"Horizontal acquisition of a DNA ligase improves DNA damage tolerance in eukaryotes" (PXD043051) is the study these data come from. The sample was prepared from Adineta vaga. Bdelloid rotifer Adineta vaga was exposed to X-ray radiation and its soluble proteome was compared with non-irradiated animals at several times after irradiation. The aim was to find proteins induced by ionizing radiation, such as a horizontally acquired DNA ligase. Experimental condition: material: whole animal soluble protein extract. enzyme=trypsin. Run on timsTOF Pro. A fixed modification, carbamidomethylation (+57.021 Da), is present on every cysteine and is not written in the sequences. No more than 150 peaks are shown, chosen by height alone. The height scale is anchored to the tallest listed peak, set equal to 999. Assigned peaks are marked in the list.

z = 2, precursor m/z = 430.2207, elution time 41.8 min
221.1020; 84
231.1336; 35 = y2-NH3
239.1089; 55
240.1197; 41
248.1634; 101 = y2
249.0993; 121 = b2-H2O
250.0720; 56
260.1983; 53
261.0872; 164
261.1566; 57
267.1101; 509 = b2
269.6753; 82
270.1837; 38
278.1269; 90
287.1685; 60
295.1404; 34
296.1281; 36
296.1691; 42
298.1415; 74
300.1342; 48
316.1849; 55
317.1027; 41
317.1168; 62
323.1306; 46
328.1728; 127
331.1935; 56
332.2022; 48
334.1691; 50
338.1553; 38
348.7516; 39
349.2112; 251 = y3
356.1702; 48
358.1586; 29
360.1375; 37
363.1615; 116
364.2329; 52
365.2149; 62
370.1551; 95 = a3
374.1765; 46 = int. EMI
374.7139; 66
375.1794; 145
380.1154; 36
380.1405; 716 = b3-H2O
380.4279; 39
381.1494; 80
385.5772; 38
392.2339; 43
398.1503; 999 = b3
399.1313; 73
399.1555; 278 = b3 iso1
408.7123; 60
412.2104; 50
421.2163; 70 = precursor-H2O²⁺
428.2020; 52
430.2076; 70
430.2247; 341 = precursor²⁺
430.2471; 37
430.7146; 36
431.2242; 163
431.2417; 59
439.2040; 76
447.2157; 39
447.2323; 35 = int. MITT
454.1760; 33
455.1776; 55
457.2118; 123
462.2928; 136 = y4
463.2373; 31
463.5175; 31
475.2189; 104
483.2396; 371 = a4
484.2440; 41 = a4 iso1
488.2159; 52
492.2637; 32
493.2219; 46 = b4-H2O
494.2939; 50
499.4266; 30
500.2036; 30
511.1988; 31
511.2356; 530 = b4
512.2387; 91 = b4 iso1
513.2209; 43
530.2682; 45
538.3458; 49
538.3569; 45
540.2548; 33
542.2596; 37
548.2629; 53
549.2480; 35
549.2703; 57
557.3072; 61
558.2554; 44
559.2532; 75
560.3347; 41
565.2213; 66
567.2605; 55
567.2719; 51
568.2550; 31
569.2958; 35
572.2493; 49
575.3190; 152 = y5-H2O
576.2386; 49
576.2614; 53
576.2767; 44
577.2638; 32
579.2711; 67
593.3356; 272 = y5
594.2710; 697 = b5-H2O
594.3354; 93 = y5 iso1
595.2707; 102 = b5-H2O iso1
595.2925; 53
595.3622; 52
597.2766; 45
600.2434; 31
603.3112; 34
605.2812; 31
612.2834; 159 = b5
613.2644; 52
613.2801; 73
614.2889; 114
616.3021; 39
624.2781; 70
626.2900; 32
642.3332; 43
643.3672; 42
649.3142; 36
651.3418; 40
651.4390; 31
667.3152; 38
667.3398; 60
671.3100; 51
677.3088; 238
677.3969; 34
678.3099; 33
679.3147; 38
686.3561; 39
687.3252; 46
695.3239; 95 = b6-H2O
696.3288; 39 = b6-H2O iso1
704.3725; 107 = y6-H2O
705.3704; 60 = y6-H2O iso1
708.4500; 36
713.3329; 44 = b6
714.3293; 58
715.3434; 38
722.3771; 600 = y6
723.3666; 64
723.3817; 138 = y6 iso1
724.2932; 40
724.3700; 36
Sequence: HEMITTK - almost certain
Precursor mass error: -0.1 ppm
Explained intensity: 53%
Bonds covered: 6 of 6
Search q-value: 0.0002
Cleavage: one end was not made by the enzyme
Order not fixed by the main ion series: none